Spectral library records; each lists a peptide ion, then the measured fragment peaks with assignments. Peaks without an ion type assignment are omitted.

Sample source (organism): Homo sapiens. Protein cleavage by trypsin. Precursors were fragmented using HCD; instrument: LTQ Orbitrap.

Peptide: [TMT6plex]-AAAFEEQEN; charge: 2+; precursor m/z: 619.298
-----
101.071 = 11% <imm Q>
102.055 = 36% <imm E>
120.081 = 18% <imm F>
133.061 = 42% <y1>
230.170 = 41% <whole tag>
244.093 = 39% <y2-H2O>
301.207 = 13% <b1>
372.246 = 12% <b2>
443.282 = 66% <b3>
562.357 = 14% <a4>
590.351 = 81% <b4>
691.396 = 15% <a5>
719.392 = 100% <b5>
820.438 = 12% <a6>
848.433 = 42% <b6>
976.493 = 18% <b7>
-----
Confidence: confident

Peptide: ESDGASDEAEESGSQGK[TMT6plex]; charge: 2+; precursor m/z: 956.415
-----
145.060 = 6% <int(SG)>
173.056 = 9% <int(DG)>
199.072 = 13% <b2-H2O>
201.087 = 8% <int(EA)>
203.066 = 8% <int(SD)>
216.097 = 7% <int(SQ)>
230.171 = 18% <whole tag>
244.092 = 8% <int(DGA)>
245.077 = 8% <int(DE)>
259.092 = 6% <int(EE)>
260.088 = 9% <int(SDG)>
314.098 = 14% <b3-H2O>
316.114 = 6% <int(DEA)>
330.129 = 8% <int(EAE)>
331.125 = 17% <int(SDGA)>
332.109 = 19% <b3>
371.120 = 58% <b4-H2O>
376.276 = 24% <y1>
403.146 = 12% <int(ASDE)>
432.172 = 9% <a5>
433.297 = 85% <y2>
442.157 = 46% <b5-H2O>
460.168 = 15% <b5>
529.190 = 22% <b6-H2O>
544.330 = 9% <y3-NH3>
561.356 = 39% <y3>
644.216 = 11% <b7-H2O>
648.386 = 36% <y4>
662.225 = 6% <b7>
705.409 = 81% <y5>
773.258 = 9% <b8-H2O>
774.427 = 5% <y6-H2O>
775.420 = 6% <y6-NH3>
792.441 = 100% <y6>
903.472 = 11% <y7-H2O>
921.484 = 63% <y7>
1032.517 = 9% <y8-H2O>
1050.526 = 42% <y8>
1121.562 = 31% <y9>
1250.602 = 10% <y10>
-----
Confidence: confident

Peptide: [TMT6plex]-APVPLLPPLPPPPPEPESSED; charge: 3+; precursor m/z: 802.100
-----
102.055 = 3% <imm E>
134.045 = 6% <y1>
167.117 = 3% <int(PP-CO)>
189.087 = 6% <int(ES-CO)>
195.113 = 11% <int(PP)>
199.071 = 5% <int(ES-H2O)>
199.108 = 8% <int(PE-CO)>
211.144 = 4% <int(PL)>
217.082 = 13% <int(ES)>
227.103 = 27% <int(PE)>
245.077 = 28% <y2-H2O>
263.087 = 5% <y2>
296.124 = 10% <int(PES-H2O)>
301.207 = 18% <b1>
308.197 = 29% <int(LPP)>
314.135 = 10% <int(PES)>
324.155 = 7% <int(PPE)>
324.230 = 5% <int(PLL)>
405.250 = 5% <int(PPLP)>
421.208 = 22% <int(PPPE)>
469.334 = 7% <a3>
497.328 = 34% <b3>
518.260 = 9% <int(PPPPE)>
520.347 = 3% <int(PVPLL)>
599.351 = 3% <int(PPLPPP)>
615.313 = 26% <int(PPPPPE)>
631.413 = 3% <int(PLLPPL)>
647.299 = 3% <int(PPPEPE)>
663.247 = 15% <y6>
679.472 = 14% <a5>
707.465 = 53% <b5>
792.555 = 16% <a6>
820.548 = 100% <b6>
986.393 = 5% <y9>
1083.443 = 6% <y10>
1127.740 = 11% <b9>
-----
Confidence: confident

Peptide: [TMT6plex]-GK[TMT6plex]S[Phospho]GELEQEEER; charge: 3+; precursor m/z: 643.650
-----
102.055 = 2% <imm E>
158.093 = 2% <y1-NH3>
175.119 = 10% <y1>
187.072 = 1% <int(GE)>
230.171 = 8% <whole tag>
304.162 = 13% <y2>
357.239 = 8% <b3-H3PO4++>
385.750 = 2% <b4-H3PO4++>
433.204 = 2% <y3>
450.273 = 3% <b5-H3PO4++>
499.259 = 3% <b5++>
506.811 = 4% <b6-H3PO4++>
562.246 = 1% <y4>
571.335 = 4% <b7-H3PO4++>
610.991 = 100% <precursor-H3PO4+++>
620.319 = 2% <b7++>
635.365 = 3% <b8-H3PO4++>
637.647 = 3% <precursor-H2O+++>
684.353 = 2% <b8++>
690.304 = 3% <y5>
699.884 = 6% <b9-H3PO4++>
748.873 = 2% <b9++>
764.407 = 8% <b10-H3PO4++>
813.395 = 3% <b10++>
819.348 = 2% <y6>
828.922 = 4% <b11-H3PO4++>
932.434 = 2% <y7>
1118.496 = 2% <y9>
1119.502 = 2% <y9 M+1>
-----
Confidence: confident